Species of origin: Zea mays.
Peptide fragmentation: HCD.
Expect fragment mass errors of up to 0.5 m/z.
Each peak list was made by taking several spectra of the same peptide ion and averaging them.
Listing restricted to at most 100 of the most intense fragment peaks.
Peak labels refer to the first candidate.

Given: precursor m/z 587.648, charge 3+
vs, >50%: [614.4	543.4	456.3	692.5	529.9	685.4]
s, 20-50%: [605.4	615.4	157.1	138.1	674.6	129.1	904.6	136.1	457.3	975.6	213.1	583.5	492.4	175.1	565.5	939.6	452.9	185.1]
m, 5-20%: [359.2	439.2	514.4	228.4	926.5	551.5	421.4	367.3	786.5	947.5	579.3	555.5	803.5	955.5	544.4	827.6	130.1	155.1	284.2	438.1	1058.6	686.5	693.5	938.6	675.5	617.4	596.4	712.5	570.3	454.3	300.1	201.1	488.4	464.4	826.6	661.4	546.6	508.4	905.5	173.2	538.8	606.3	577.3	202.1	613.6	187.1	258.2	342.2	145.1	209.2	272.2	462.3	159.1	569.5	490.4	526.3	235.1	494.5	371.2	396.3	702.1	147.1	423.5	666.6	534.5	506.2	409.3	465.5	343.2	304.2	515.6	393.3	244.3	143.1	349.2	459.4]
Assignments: 614.4: y6, 543.4: y5, 456.3: y4, 692.5: b7, 529.9: b11-H2O^2, 685.4: y7, 605.4: b6, 615.4: y6 13C, 904.6: b9, 457.3: y4 13C, 975.6: b10, 492.4: b5, 175.1: y1, 452.9: b9^2, 185.1: b2, 359.2: y3, 421.4: b4, 786.5: y8, 544.4: y5 13C, 284.2: b3, 686.5: y7 13C, 693.5: b7 13C, 488.4: b10^2, 905.5: b9 13C, 606.3: b6 13C, 342.2: y3-NH3, 702.1: b15^2
Proposed sequence: ALVHALSPDATAASPPSR
Confidence: 99%
Explained intensity: 46% | Bonds covered: 14 of 17 | Order taken from the database: A1-L2, P8-D9, P16-S17